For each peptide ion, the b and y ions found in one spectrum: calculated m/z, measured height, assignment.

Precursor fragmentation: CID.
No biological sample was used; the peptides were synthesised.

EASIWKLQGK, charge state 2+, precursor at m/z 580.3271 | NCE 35
<201.09, 69> (b2)
<204.13, 106> (y2)
<287.19, 7> (y5^2)
<288.12, 470> (b3)
<332.19, 97> (y3)
<358.19, 9> (b6^2)
<380.23, 83> (y6^2)
<401.20, 73> (b4)
<436.77, 112> (y7^2)
<445.28, 300> (y4)
<480.29, 887> (y8^2)
<507.27, 50> (b9^2)
<515.81, 496> (y9^2)
<573.37, 414> (y5)
<587.28, 40> (b5)
<715.38, 25> (b6)
<759.45, 999> (y6)
<828.46, 114> (b7)
<872.54, 768> (y7)
<956.52, 195> (b8)
<959.57, 208> (y8)
<1013.54, 127> (b9)
<1030.60, 23> (y9)

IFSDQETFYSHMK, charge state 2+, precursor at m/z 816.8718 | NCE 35
<261.16, 54> (b2)
<278.15, 44> (y2)
<348.19, 28> (b3)
<415.21, 113> (y3)
<457.22, 27> (y7^2)
<463.22, 69> (b4)
<502.24, 257> (y4)
<585.77, 51> (y9^2)
<591.28, 94> (b5)
<643.28, 82> (y10^2)
<665.31, 288> (y5)
<678.30, 216> (b11^2)
<686.80, 999> (y11^2)
<720.32, 67> (b6)
<743.82, 69> (b12^2)
<760.33, 400> (y12^2)
<812.38, 24> (y6)
<821.37, 5> (b7)
<913.42, 351> (y7)
<968.44, 73> (b8)
<1042.47, 234> (y8)
<1131.50, 89> (b9)
<1170.52, 227> (y9)
<1218.53, 20> (b10)
<1285.55, 97> (y10)
<1355.59, 106> (b11)
<1372.58, 350> (y11)
<1486.63, 84> (b12)
<1519.65, 9> (y12)

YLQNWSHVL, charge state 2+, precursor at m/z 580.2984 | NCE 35
<228.13, 9> (y4^2)
<231.17, 54> (y2)
<277.15, 307> (b2)
<321.17, 9> (y5^2)
<368.23, 235> (y3)
<378.20, 7> (y6^2)
<405.21, 184> (b3)
<442.22, 469> (y7^2)
<455.26, 533> (y4)
<465.22, 144> (b7^2)
<498.77, 109> (y8^2)
<514.75, 999> (b8^2)
<519.26, 128> (b4)
<641.34, 209> (y5)
<705.34, 233> (b5)
<755.38, 528> (y6)
<792.37, 99> (b6)
<883.44, 762> (y7)
<929.43, 122> (b7)
<996.53, 49> (y8)
<1028.49, 94> (b8)

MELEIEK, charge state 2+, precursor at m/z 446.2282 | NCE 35
<147.11, 283> (y1)
<261.09, 586> (b2)
<276.16, 617> (y2)
<316.19, 44> (y5^2)
<374.17, 247> (b3)
<380.71, 190> (y6^2)
<503.22, 215> (b4)
<518.28, 281> (y4)
<616.30, 550> (b5)
<631.37, 999> (y5)
<745.34, 230> (b6)
<760.41, 382> (y6)

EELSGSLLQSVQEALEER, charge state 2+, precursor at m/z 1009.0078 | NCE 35
<304.16, 40> (y2)
<372.18, 25> (b3)
<433.20, 182> (y3)
<459.21, 16> (b4)
<516.23, 7> (b5)
<546.29, 166> (y4)
<594.80, 1> (y10^2)
<603.26, 16> (b6)
<617.33, 240> (y5)
<651.34, 6> (y11^2)
<707.88, 3> (y12^2)
<716.35, 104> (b7)
<746.37, 268> (y6)
<751.40, 7> (y13^2)
<779.91, 16> (y14^2)
<823.42, 80> (y15^2)
<829.43, 183> (b8)
<874.43, 618> (y7)
<879.97, 154> (y16^2)
<944.49, 5> (y17^2)
<957.49, 226> (b9)
<973.49, 212> (y8)
<1044.52, 50> (b10)
<1060.53, 999> (y9)
<1143.59, 95> (b11)
<1188.59, 804> (y10)
<1271.65, 90> (b12)
<1301.67, 630> (y11)
<1400.69, 95> (b13)
<1414.75, 175> (y12)
<1471.73, 115> (b14)
<1501.79, 96> (y13)
<1558.81, 111> (y14)
<1584.81, 179> (b15)
<1645.84, 68> (y15)
<1713.85, 93> (b16)
<1758.92, 6> (y16)
<1842.90, 63> (b17)

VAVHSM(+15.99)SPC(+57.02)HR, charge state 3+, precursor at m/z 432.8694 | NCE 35
<156.59, 10> (y2^2)
<171.11, 180> (b2)
<175.12, 31> (y1)
<204.12, 2> (b4^2)
<270.18, 60> (b3)
<285.13, 112> (y4^2)
<312.18, 40> (y2)
<321.16, 13> (b6^2)
<328.65, 45> (y5^2)
<364.67, 13> (b7^2)
<402.17, 59> (y6^2)
<407.24, 102> (b4)
<445.68, 341> (y7^2)
<472.21, 49> (y3)
<493.22, 9> (b9^2)
<494.27, 16> (b5)
<514.21, 999> (y8^2)
<561.74, 15> (b10^2)
<563.75, 677> (y9^2)
<569.26, 132> (y4)
<599.27, 409> (y10^2)
<641.31, 16> (b6)
<656.29, 60> (y5)
<728.34, 44> (b7)
<803.33, 10> (y6)
<825.39, 2> (b8)
<890.36, 26> (y7)
<985.42, 1> (b9)

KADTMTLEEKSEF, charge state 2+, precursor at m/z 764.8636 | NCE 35
<295.13, 12> (y2)
<315.17, 97> (b3)
<381.20, 7> (b7^2)
<382.16, 36> (y3)
<416.21, 8> (b4)
<441.22, 6> (y7^2)
<510.24, 197> (b9^2)
<510.26, 197> (y4)
<547.25, 146> (b5)
<557.26, 16> (y9^2)
<574.29, 55> (b10^2)
<607.78, 7> (y10^2)
<617.80, 228> (b11^2)
<639.30, 345> (y5)
<648.30, 135> (b6)
<665.30, 24> (y11^2)
<682.32, 999> (b12^2)
<700.82, 43> (y12^2)
<768.34, 12> (y6)
<881.43, 189> (y7)
<890.43, 441> (b8)
<982.47, 273> (y8)
<1019.47, 500> (b9)
<1113.51, 77> (y9)
<1147.57, 491> (b10)
<1214.56, 253> (y10)
<1234.60, 70> (b11)
<1329.59, 110> (y11)
<1363.64, 7> (b12)
<1400.62, 159> (y12)